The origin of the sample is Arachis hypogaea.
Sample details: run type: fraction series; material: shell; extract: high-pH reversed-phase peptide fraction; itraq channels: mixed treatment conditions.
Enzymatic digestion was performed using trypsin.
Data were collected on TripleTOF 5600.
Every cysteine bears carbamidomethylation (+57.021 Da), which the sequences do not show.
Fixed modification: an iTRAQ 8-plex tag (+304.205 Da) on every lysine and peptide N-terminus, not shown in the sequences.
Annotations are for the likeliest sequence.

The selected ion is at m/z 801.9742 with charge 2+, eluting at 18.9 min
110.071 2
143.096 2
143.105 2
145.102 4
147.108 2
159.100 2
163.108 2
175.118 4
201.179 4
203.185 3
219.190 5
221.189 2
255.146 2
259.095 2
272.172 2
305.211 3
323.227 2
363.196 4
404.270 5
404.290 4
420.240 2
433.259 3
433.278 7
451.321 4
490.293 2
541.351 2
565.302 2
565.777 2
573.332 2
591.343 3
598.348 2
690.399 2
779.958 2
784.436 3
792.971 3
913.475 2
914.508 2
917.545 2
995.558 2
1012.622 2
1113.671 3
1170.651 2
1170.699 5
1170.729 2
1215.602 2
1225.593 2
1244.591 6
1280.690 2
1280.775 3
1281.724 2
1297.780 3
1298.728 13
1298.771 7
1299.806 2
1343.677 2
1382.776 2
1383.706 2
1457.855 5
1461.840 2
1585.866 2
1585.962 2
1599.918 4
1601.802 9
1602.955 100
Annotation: 175.118: y1 | 255.146: y2-NH3 | 272.172: y2 | 433.278: b1 | 490.293: b2 | 573.332: y5 | 591.343: b3 | 690.399: b4 | 792.971: prec-H2O^2+ | 917.545: b6 | 1012.622: y9 | 1113.671: y10 | 1170.699: y11 | 1602.955: prec
Rank 1: QGTVINLTVTPR [0.90]
Modifications: only the fixed ones
Chemical formula: C63[13C]7H123N20[15N]O21
Intensity explained: 48%
Bond coverage: 8 of 11
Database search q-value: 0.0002